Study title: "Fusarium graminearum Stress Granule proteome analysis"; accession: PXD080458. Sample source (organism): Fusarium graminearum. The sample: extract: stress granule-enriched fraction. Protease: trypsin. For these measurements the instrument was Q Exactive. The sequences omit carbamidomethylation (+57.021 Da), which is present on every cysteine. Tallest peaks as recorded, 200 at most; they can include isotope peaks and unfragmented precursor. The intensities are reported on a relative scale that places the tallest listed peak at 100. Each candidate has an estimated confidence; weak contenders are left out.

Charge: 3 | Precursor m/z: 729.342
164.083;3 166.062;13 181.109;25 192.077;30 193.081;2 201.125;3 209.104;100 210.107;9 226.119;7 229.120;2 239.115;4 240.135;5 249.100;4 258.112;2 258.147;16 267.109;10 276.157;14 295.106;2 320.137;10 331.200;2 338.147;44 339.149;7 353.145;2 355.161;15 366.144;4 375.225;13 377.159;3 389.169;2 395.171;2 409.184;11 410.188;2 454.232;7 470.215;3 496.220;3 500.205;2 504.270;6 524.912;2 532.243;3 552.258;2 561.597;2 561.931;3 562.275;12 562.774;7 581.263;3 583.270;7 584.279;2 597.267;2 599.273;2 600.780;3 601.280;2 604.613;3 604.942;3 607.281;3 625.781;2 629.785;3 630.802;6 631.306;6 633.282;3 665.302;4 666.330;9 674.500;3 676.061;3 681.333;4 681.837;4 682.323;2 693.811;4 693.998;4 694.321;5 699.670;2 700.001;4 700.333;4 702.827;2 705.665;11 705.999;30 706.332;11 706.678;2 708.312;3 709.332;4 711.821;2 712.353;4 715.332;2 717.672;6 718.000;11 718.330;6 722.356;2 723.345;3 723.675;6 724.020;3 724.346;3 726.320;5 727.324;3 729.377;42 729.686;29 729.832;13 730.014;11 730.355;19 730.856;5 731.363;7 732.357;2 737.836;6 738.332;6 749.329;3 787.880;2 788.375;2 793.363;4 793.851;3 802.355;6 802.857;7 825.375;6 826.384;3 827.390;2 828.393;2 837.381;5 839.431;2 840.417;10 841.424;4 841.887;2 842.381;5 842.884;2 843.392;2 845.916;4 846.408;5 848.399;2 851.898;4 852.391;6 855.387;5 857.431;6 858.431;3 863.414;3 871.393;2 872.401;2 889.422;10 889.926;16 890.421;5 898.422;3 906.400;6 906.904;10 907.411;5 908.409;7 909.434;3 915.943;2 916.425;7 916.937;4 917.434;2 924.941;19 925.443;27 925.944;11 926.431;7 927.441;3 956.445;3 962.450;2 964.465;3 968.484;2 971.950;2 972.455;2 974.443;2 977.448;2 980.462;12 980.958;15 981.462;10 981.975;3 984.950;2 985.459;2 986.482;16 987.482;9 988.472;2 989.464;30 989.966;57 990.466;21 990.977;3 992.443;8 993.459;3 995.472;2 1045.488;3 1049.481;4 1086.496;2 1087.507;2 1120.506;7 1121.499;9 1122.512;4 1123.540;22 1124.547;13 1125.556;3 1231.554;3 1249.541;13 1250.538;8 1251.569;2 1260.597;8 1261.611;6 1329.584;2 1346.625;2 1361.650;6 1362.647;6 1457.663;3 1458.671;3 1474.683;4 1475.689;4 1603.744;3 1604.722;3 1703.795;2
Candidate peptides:
* AHEASTEVTHHEQPQEVEK [0.99]
Modifications: none | Formula: C91H140N28O35 | Calculated monoisotopic mass: 2185.0036 Da | Backbone bonds with an ion: 16 of 18 | Observed mass: 2185.004 Da | Residues the ladder does not order: P14-Q15, E18-K19
Annotation:
b2 209.104
y17 2+ isotope 989.966
b3 338.147
y17 2+ 989.464
y16 2+ isotope 925.443
a2 181.109
y9 1123.540
y17 2+ 2nd isotope 990.466
y16 2+ 924.941
y15 2+ isotope 889.926
y8 986.482
y2-H2O 258.147
EQP internal 355.161
y17-H2O 2+ isotope 980.958
y2 276.157
y3 375.225
y9 isotope 1124.547
y9 2+ 562.275
y17-H2O 2+ 980.462
y16 2+ 2nd isotope 925.944
b4 409.184
y18 3+ 705.665
y15 2+ 889.422
HE internal 267.109
y7-NH3 840.417
b16 2+ isotope 906.904
b3-H2O 320.137
y17-H2O 2+ 2nd isotope 981.462
b2 isotope 210.107
y8 isotope 987.482
y10 1260.597
b3 isotope 339.149
y9 2+ isotope 562.774
PQEV internal 454.232
y16-NH3 2+ 916.425
b9-H2O 908.409
b9 926.431
QP internal 226.119
PQEVE internal 583.270
y11 1361.650
y7 857.431
y11 isotope 1362.647
y10 2+ 630.802
y4 504.270
y10 2+ isotope 631.306
b16 2+ 906.400
b8 825.375
y10 isotope 1261.611
parent-NH3 3+ 723.675
y15 2+ 2nd isotope 890.421
b7 726.320
b16 2+ 2nd isotope 907.411
y14-NH3 2+ 837.381
TH internal 239.115
b12 2+ 665.302
y6-NH3 712.353
y7-NH3 isotope 841.424
y14 2+ 845.916
y11 2+ 681.333
y11 2+ isotope 681.837
HE-H2O internal 249.100
y18-NH3 2+ 1049.481
b13 1457.663
b11 2+ 600.780
b10 2+ 532.243
b7 isotope 727.324
y9 2nd isotope 1125.556
b9 isotope 927.441
b13 isotope 1458.671
y7 isotope 858.431
b8 isotope 826.384
HEQ-H2O internal 377.159
b5 496.220
b10-H2O 1045.488
VT internal 201.125
parent-H2O 3+ 723.345
PQEVE internal isotope 584.279
EQ internal 258.112
EAST internal 389.169
b6 597.267
b4 isotope 410.188
HEQ internal 395.171
y7-H2O 839.431
b15 2+ 841.887
b12 1329.584
y8-H2O 968.484
b11 2+ isotope 601.280
y16-H2O 2+ 915.943
EV internal 229.120
y12-NH3 2+ 722.356
b8 2nd isotope 827.390